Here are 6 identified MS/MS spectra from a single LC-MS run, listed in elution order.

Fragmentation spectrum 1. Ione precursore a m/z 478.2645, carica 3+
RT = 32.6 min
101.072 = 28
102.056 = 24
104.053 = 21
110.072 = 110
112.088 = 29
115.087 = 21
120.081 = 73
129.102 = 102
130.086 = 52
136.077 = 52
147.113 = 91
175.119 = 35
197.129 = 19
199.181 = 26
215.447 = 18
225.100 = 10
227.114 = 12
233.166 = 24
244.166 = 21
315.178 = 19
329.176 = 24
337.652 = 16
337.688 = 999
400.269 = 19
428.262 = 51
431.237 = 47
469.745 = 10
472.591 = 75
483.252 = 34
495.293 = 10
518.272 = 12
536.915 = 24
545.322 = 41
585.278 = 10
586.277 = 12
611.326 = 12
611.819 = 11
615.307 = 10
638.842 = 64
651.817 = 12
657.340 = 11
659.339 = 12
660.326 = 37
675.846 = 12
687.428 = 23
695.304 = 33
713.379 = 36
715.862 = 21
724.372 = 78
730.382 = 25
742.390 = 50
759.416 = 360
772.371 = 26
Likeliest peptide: RFQLVDSRAQGR
Certainty: 90%
Precursor mass error: +1.5 ppm | Bond coverage: 5 of 11 | Source protein: Thiosulfate sulfurtransferase (Tst, P52196)
Fragment assignments:
mz,ion
175.119,y1
431.237,y4
337.688,y6 2+
638.842,y11 2+
545.322,b4
759.416,b6
657.340,y6-NH3
329.176,y6-NH3 2+
772.371,y7-NH3
742.390,b6-NH3
472.591,p-NH3 3+
315.178,int(SRA)
101.072,imm Q
112.088,imm R-NH3
120.081,imm F

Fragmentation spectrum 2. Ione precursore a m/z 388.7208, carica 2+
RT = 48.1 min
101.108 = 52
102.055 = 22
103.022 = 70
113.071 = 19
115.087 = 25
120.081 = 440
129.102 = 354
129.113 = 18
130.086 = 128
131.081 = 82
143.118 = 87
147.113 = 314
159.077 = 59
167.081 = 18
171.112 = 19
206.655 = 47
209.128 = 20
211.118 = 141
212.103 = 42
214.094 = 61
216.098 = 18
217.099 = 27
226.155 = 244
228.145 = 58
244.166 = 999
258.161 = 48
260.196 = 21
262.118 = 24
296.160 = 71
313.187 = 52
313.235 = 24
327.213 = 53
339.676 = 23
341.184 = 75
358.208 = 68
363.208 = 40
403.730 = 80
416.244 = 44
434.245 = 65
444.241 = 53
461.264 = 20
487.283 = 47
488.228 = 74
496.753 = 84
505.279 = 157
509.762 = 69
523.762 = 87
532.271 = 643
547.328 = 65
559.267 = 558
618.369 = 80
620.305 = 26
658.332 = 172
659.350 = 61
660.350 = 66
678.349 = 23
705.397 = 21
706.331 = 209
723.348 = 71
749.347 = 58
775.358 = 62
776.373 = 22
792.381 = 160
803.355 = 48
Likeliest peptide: ASALACLK
Certainty: 90%
Precursor mass error: +1.1 ppm | Bond coverage: 7 of 7 | Source protein: Dihydrolipoyllysine-residue acetyltransferase component of pyruvate dehydrogenase complex, mitochondrial (Dlat, Q8BMF4)
Fragment assignments:
mz,ion
147.113,y1
260.196,y2
363.208,y3
434.245,y4
547.328,y5
618.369,y6
705.397,y7
159.077,b2
129.102,y1-H2O
130.086,y1-NH3
212.103,b3-H2O
131.081,a2
101.108,imm K

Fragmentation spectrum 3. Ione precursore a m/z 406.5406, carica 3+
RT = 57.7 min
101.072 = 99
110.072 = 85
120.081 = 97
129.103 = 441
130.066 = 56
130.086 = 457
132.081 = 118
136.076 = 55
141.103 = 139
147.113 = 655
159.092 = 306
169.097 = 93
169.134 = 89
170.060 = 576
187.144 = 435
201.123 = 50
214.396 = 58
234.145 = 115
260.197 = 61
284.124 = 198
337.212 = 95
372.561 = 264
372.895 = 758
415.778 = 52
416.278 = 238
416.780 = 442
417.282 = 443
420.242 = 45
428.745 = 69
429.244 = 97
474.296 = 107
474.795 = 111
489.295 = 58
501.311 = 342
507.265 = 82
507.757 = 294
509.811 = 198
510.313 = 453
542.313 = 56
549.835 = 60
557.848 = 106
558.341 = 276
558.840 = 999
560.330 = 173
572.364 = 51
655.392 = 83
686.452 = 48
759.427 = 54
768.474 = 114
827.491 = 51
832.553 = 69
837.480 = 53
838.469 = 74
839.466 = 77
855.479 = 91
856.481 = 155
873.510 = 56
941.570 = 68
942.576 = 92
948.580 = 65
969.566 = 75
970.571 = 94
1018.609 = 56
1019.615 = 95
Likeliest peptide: WQDDLARWK
Certainty: 99%
Precursor mass error: +0.9 ppm | Bond coverage: 4 of 8 | Source protein: LIM and calponin homology domains-containing protein 1 (Limch1, Q3UH68)
Fragment assignments:
mz,ion
147.113,y1
489.295,y3
560.330,y4
337.212,y5 2+
129.103,y1-H2O
130.086,y1-NH3
507.265,y8-H2O 2+
507.757,y8-NH3 2+
101.072,imm Q
159.092,imm W

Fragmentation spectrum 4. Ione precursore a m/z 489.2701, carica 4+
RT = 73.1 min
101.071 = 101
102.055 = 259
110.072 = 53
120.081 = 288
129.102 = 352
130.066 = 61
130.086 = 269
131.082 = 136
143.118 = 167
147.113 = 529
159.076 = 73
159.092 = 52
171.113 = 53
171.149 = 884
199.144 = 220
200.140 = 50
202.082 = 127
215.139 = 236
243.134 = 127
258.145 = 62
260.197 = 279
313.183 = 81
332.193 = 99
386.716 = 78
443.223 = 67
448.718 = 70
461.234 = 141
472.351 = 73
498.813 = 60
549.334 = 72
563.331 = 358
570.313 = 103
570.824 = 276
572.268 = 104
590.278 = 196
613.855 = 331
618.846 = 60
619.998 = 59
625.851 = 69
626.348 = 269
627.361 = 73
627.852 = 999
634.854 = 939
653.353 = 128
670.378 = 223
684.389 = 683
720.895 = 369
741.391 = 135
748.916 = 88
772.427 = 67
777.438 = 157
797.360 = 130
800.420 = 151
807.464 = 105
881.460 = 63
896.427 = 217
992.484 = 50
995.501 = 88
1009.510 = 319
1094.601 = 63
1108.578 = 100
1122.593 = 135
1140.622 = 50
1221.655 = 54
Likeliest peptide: IESALTSLHQRISELEK
Certainty: 90%
Precursor mass error: -0.9 ppm | Bond coverage: 7 of 16 | Source protein: Neuronal pentraxin-1 (Nptx1, Q62443)
Fragment assignments:
mz,ion
147.113,y1
570.313,y9 2+
670.378,y11 2+
720.895,y12 2+
777.438,y13 2+
243.134,b2
618.846,b11 2+
129.102,y1-H2O
130.086,y1-NH3
258.145,y2-H2O
130.066,y2-NH3 2+
1122.593,y9-NH3
215.139,a2
101.071,imm Q
102.055,imm E
110.072,imm H

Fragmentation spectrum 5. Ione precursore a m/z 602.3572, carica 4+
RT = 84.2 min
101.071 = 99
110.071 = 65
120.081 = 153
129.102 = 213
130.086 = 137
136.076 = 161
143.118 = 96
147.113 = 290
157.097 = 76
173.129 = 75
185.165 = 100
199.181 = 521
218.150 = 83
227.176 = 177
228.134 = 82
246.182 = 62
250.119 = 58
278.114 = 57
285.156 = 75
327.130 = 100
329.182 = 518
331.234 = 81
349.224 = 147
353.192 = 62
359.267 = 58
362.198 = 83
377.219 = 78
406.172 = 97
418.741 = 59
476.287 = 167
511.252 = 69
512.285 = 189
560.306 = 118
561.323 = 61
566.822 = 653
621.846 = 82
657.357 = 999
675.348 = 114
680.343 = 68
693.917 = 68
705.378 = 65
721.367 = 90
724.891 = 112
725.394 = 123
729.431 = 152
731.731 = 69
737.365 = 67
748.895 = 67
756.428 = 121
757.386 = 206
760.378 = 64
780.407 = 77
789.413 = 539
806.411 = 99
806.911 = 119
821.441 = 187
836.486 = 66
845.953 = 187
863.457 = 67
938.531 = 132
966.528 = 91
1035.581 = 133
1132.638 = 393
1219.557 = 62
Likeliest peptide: SARHALSLIATARPPAFITTIAK
Certainty: 90%
Precursor mass error: +3.7 ppm | Bond coverage: 8 of 22 | Source protein: WD repeat-containing protein 7 (Wdr7, Q920I9)
Fragment assignments:
mz,ion
147.113,y1
218.150,y2
331.234,y3
693.917,y13 2+
729.431,y14 2+
362.198,b7 2+
836.486,b8
418.741,b8 2+
561.323,b11 2+
129.102,y1-H2O
130.086,y1-NH3
705.378,b7-H2O
353.192,b7-H2O 2+
110.071,imm H
120.081,imm F

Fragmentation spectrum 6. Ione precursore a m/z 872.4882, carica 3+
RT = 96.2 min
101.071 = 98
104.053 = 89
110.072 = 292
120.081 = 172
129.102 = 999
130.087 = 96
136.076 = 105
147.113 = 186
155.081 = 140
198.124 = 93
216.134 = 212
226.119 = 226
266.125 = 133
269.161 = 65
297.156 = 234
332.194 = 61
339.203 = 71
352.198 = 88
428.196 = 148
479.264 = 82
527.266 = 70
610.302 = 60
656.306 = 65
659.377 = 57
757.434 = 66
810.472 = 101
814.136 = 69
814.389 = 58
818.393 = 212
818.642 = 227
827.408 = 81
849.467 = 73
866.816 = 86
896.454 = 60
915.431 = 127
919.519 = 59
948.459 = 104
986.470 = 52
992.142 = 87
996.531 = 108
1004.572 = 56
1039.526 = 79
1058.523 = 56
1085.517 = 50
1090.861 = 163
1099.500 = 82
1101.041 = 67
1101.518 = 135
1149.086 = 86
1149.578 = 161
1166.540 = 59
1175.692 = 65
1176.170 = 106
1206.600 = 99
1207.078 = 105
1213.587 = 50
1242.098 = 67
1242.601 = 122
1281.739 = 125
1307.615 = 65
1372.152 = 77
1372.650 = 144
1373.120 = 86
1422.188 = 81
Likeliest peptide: HQTLQGLAFPLQPEAQRALQQLK
Certainty: 90%
Precursor mass error: +3.2 ppm | Bond coverage: 7 of 22 | Source protein: Twinfilin-2 (Twf2, Q9Z0P5)
Fragment assignments:
mz,ion
147.113,y1
1281.739,y11
810.472,y14 2+
919.519,y16 2+
1004.572,y18 2+
266.125,b2
849.467,b8
996.531,b9
129.102,y1-H2O
130.087,y1-NH3
866.816,p-NH3 3+
101.071,imm Q
110.072,imm H
120.081,imm F
Looks chimeric with: SKPGAAMVEMADGYAVDRAITHLNNNFMFGQK, 4+, precursor 871.67. Ions: b2 216.134, y3 332.194, y4 479.264, y5 610.302, y9 1099.500

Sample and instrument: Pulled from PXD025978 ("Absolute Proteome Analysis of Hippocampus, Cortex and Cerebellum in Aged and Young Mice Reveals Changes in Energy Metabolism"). Sample: Mus musculus. Recorded for this sample: strain: C57BL/10J; extract: SDS lysate, MED FASP LysC and trypsin digest. Digestion of the proteins employed trypsin. Spectra were recorded on Q Exactive HF using HCD fragmentation.